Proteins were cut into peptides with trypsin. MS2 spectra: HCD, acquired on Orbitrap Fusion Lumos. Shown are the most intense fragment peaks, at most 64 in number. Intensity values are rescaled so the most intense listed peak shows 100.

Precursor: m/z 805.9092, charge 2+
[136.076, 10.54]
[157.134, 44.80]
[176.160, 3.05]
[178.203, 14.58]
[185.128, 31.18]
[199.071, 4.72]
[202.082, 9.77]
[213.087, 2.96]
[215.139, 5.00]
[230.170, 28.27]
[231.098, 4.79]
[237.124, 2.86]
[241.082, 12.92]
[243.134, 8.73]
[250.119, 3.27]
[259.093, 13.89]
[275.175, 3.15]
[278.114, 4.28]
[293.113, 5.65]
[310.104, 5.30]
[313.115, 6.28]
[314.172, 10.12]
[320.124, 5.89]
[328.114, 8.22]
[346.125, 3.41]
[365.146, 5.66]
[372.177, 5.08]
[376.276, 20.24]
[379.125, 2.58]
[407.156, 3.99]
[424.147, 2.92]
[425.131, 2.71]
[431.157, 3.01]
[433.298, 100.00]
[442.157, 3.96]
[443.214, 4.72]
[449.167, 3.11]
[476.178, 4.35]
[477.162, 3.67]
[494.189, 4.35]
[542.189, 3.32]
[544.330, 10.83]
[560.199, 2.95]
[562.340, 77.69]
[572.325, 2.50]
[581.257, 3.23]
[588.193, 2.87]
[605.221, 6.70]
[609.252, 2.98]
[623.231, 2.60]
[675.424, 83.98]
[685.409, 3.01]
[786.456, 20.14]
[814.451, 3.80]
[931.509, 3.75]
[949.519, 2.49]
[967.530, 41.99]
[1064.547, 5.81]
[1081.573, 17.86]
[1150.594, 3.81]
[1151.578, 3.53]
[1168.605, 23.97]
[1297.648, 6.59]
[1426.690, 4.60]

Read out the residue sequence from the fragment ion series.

At charge 2+, a precursor m/z of 805.9092 gives a neutral mass of 1609.804 Da.

Beginning at water plus a proton (19.018), read the y ions from the C-terminus:
y1 376.276: +357.258 = K(+229.16)
y2 433.298: +57.022 = G
y3 562.340: +129.042 = E
y4 675.424: +113.084 = L/I
y6 967.530: +292.106 = perhaps E + Y (order unknown)
y7 1081.573: +114.043 = N
y8 1168.605: +87.032 = S
y9 1297.648: +129.043 = E
y10 1426.690: +129.042 = E
What is left from the last y ion to MH+: 184.12 = perhaps A + L/I (order unknown)

b ladder (N-terminus first), start = proton (1.007):
b2 185.128: +184.121 = perhaps A + L/I (order unknown)
b3 314.172: +129.044 = E
b4 443.214: +129.042 = E

From these steps alone: {184.121}EESN{292.106}LEGK(+229.16). L = Leu or Ile.

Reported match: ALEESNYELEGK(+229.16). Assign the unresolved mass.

AL accounts for the 184.121 gap (calc. 184.121).
YE accounts for the 292.106 gap (calc. 292.106).
Total: 1609.804 Da calculated, 1609.804 Da from the precursor.

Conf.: 99%
Ion assignments: y2 = 433.298, y4 = 675.424, y3 = 562.340, a2 = 157.134, y6 = 967.530, b2 = 185.128, whole tag = 230.170, y8 = 1168.605, y1 = 376.276, y5-H2O = 786.456, y7 = 1081.573, internal EE = 259.093, internal EE-H2O = 241.082, y3-H2O = 544.330, imm Y = 136.076, b3 = 314.172, internal SN = 202.082, internal LE = 243.134, internal EES-H2O = 328.114, y9 = 1297.648, y7-NH3 = 1064.547, internal SNY = 365.146, internal YE = 293.113, internal LEE = 372.177, internal LE-CO = 215.139, internal EE-CO = 231.098, b4 = 443.214, y10 = 1426.690, internal ESNY = 494.189, internal NY = 278.114, internal NYE = 407.156, y8-H2O = 1150.594, y8-NH3 = 1151.578, internal EES = 346.125, internal NY-CO = 250.119, y6-H2O = 949.519